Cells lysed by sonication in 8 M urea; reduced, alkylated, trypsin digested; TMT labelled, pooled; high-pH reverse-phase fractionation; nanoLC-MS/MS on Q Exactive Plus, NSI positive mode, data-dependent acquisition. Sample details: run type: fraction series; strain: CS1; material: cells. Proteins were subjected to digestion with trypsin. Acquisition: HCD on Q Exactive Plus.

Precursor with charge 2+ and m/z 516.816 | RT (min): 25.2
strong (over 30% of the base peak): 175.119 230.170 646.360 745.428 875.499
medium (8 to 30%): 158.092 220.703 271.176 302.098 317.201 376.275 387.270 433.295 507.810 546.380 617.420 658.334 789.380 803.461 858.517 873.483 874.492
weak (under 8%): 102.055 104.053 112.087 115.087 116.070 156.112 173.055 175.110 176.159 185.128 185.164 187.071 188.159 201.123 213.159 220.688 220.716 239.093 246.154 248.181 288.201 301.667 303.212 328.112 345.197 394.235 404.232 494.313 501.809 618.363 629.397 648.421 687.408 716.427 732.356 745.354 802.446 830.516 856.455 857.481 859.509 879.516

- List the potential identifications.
  (tmt)-SSLEVIR
Match confidence: 90%

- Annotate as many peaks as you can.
  175.119  y1
288.201  y2
387.270  y3
629.397  y5
716.427  y6
317.201  b1
404.232  b2
646.360  b4
745.428  b5
858.517  b6
158.092  y1-NH3
271.176  y2-NH3
618.363  a4
830.516  a6
507.810  p-H2O++
185.164  VI-CO internal
201.123  SL internal
213.159  VI internal
102.055  imm. E
112.087  imm. R-NH3
230.170  whole tag

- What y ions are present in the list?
  y1, y2, y3, y5 and y6.

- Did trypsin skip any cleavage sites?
  None were missed.